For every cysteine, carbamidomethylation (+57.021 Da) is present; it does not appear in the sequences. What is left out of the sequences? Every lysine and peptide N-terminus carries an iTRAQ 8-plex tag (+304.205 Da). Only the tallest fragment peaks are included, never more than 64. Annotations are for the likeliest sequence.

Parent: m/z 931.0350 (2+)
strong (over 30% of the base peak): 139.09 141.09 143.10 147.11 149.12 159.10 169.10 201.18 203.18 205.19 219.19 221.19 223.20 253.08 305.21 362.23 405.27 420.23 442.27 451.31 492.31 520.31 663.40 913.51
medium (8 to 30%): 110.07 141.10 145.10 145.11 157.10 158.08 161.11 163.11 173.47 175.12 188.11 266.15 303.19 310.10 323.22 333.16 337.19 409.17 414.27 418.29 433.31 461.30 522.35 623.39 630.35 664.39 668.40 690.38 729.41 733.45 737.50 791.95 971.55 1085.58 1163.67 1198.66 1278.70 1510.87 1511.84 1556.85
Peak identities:
ion	m/z
immonium H	110.07
a1	414.27
y1-18	433.31
b1	442.27
y1	451.31
b3	630.35
y3	663.40
b4	729.41
b6	971.55
b7	1085.58
b8	1198.66
b9-17	1278.70
Suggested sequence: HSTVLENLPDK 99%
Explained intensity: 18%
Bond coverage: 7 of 10

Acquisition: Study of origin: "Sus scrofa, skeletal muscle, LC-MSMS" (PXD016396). Species of origin: Sus scrofa domesticus. Sample details: run type: fraction series; strain: Duroc x Landrace x Large White crossbred; material: longissimus dorsi skeletal muscle; multiplexed diets: control (1.31% lysine), lysine deficiency (0.83% lysine), lysine rescue, pooled reference; fraction: 12. Proteins were subjected to digestion with trypsin. The spectra come from Orbitrap Fusion, and fragmentation was by HCD.